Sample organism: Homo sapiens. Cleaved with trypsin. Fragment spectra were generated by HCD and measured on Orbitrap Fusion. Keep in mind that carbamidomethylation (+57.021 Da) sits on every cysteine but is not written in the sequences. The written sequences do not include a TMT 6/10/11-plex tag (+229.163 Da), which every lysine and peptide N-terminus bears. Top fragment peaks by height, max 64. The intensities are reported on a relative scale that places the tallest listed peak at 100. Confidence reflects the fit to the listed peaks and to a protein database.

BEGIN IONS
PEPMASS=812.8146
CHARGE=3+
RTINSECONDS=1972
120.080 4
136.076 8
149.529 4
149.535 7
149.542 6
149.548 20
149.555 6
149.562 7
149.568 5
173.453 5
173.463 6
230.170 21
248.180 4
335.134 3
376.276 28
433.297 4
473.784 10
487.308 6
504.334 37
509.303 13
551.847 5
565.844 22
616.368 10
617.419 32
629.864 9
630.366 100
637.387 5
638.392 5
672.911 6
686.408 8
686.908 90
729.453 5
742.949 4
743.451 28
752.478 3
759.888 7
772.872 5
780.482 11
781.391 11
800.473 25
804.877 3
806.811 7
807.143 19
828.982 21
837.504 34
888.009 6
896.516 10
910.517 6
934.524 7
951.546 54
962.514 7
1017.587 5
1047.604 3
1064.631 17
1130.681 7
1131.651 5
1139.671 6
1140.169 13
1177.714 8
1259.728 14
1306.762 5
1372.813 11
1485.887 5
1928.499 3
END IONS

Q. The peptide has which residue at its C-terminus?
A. K, lysine.

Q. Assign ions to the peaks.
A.
mz,ion
376.28,y1 +K
504.33,y2 +Q
617.42,y3 +I
780.48,y4 +Y
837.50,y5 +G
951.55,y6 +N
1064.63,y7 +I
1177.71,y8 +L
1306.76,y9 +E
473.78,b4 2+
509.30,b5 2+ +A
1130.68,b6 +L
565.84,b6 2+
1259.73,b7 +E
630.37,b7 2+
1372.81,b8 +L
686.91,b8 2+
1485.89,b9 +I
743.45,b9 2+
800.47,b10 2+ +N
828.98,b11 2+ +G
910.52,b12 2+ +Y
487.31,y2-NH3
934.52,y6-NH3
1047.60,y7-NH3
806.81,parent-H2O 3+
807.14,parent-NH3 3+
335.13,int NGY
136.08,Y immonium
230.17,intact tag

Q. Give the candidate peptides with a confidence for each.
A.
1. TKEEALELINGYIQK, probability 99%

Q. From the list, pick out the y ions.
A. y1, y2, y3, y4, y5, y6, y7, y8 and y9.

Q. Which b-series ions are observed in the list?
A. b4, b5, b6, b7, b8, b9, b10, b11 and b12.